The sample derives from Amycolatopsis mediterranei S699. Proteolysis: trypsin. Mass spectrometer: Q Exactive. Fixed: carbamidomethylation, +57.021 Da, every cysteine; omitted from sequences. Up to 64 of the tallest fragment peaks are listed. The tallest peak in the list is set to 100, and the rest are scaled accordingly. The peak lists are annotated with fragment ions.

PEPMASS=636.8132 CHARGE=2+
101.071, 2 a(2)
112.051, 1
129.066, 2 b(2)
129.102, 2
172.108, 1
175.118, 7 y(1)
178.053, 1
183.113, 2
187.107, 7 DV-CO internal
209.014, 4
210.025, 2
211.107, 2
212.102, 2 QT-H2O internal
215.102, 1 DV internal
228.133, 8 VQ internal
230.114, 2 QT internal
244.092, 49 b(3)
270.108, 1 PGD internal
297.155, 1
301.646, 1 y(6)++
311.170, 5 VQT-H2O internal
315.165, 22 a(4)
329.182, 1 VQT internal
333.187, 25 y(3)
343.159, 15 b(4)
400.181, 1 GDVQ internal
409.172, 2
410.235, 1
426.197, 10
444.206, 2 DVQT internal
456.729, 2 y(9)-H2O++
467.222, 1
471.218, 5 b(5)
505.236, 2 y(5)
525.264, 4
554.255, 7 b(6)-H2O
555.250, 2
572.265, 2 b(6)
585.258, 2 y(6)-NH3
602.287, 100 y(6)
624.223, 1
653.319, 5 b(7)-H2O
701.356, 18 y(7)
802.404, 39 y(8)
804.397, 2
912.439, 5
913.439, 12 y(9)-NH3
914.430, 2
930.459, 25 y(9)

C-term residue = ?
R (arginine).

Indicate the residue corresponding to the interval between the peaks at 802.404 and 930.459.
The residue matching the gap of 128.055 is glutamine (Q), residue mass 128.059.

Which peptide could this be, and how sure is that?
AGDVQTVPGDGTR
Estimated probability: 99%

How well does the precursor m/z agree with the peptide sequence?
The calculated m/z is 636.8126, so the error is +1.0 ppm.

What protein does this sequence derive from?
Probable cytosol aminopeptidase (RAM_05400, A0A9R0NRZ9), residues 23 to 35.

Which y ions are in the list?
y1, y3, y5, y6, y7, y8 and y9.